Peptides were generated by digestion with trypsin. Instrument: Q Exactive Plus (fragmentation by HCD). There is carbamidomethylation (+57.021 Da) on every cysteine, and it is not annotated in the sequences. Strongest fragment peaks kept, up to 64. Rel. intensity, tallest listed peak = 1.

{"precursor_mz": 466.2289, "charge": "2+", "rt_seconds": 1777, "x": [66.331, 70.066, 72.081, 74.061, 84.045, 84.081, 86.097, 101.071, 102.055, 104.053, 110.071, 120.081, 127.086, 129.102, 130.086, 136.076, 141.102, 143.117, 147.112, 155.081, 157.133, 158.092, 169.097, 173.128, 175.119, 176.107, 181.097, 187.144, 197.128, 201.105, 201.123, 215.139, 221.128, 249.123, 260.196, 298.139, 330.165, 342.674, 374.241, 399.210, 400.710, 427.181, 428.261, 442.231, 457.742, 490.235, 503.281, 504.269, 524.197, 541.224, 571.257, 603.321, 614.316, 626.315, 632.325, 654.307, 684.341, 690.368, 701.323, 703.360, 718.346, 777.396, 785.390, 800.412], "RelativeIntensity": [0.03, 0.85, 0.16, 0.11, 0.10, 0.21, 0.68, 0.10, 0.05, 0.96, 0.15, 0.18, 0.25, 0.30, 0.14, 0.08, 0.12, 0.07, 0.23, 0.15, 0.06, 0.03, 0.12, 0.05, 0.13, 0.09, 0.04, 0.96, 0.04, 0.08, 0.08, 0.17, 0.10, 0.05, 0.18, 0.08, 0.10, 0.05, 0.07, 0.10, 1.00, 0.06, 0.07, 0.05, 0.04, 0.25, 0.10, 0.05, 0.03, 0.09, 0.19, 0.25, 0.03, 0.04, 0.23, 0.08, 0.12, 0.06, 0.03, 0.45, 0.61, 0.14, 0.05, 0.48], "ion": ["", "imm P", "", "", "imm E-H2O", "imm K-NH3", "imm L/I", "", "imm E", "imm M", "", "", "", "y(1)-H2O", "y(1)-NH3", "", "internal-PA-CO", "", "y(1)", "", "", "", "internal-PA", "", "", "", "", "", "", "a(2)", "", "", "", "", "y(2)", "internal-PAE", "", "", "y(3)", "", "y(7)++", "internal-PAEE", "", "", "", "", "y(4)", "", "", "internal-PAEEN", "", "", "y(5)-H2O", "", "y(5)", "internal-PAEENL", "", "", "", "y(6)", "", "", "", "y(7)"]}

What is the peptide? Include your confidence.
MPAEENLK [highly likely, 90%]
Apparently also in the isolation window: FTIGDHSR (2+), giving y(1) (175.119) | b(2) (249.123) | y(3) (399.210) | y(5) (571.257) | y(6) (684.341) | y(7) (785.390)